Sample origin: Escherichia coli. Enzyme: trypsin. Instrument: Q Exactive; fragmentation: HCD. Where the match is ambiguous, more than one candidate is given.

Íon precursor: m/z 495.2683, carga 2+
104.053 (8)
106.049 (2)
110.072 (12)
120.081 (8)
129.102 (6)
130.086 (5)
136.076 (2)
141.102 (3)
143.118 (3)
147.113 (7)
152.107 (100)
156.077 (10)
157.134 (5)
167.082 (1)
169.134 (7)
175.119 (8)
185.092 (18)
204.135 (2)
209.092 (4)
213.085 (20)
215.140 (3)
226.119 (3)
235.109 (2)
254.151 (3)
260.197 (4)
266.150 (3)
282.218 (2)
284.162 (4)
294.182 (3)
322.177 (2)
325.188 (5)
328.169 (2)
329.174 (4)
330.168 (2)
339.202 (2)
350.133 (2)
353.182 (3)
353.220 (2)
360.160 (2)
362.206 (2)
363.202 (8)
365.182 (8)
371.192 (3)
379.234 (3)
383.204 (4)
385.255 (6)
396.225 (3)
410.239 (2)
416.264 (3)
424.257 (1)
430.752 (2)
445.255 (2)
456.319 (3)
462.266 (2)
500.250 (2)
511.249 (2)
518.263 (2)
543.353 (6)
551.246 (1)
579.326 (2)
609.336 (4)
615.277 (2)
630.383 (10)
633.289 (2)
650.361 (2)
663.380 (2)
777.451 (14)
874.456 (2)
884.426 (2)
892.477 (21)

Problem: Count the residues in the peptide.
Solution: Its length is 8 residues.

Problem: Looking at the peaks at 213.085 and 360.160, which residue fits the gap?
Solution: Gap of 147.075 observed, consistent with residue mass 147.068 for phenylalanine (F).

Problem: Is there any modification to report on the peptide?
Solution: Yes. To report: crotonylation on K6.

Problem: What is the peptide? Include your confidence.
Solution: PDFSSK[+68.0262]IK
ID confidence: 90%

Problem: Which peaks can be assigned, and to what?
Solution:
F immonium: 120.081
y1-18: 129.102
y1-17: 130.086
y1: 147.113
a2: 185.092
b2: 213.085
y2: 260.197
internal-DFS: 350.133
internal-SSK[+68.0262]-18: 353.182
b3: 360.160
internal-SSK[+68.0262]: 371.192
y3: 456.319
internal-FSSK[+68.0262]: 518.263
y4: 543.353
y5: 630.383
y6: 777.451
y7: 892.477

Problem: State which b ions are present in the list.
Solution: b2 and b3.